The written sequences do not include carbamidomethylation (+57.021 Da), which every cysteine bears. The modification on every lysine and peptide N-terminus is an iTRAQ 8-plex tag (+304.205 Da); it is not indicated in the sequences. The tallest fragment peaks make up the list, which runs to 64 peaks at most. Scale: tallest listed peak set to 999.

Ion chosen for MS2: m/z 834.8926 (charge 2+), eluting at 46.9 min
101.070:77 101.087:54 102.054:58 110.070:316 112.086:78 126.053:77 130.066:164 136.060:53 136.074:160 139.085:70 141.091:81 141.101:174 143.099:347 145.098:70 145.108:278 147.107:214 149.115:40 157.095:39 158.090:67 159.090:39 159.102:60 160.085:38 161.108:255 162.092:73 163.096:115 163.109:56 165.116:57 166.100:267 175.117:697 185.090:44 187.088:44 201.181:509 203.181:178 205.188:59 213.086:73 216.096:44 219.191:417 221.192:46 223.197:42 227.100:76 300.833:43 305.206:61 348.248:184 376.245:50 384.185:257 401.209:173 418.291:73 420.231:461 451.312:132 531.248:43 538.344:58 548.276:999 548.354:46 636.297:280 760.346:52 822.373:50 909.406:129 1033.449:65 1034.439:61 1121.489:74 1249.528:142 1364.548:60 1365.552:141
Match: DSEWSPDFPER 0.90
Theoretical neutral mass: 1667.7734 Da; Precursor mass error: -1.7 ppm; Intensity explained: 40%; Bond coverage: 7 of 10; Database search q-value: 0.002; Organism: Drosophila melanogaster; Residues the ladder does not order: S2-E3, P6-D7, P9-E10
Matched peaks: 102.054 -> imm. E, 112.086 -> imm. R-NH3, 158.090 -> y1-NH3, 159.090 -> imm. W, 175.117 -> y1, 305.206 -> whole tag, 384.185 -> y3-NH3, 401.209 -> y3, 420.231 -> b1, 531.248 -> y4-NH3, 548.276 -> y4, 636.297 -> b3, 760.346 -> y6, 822.373 -> b4, 909.406 -> b5, 1033.449 -> y8, 1121.489 -> b7, 1249.528 -> y10

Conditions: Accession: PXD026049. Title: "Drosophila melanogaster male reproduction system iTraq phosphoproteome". Sample species: Drosophila melanogaster. Experimental condition: material: male reproductive system (testis, accessory gland, ejaculatory duct, ejaculatory bulb); extract: TiO2 phosphopeptide enrichment; mixed conditions: Wolbachia wMel-infected and uninfected males, 3 replicates each. Enzymatic digestion was performed using trypsin. These are HCD spectra acquired on Q Exactive HF.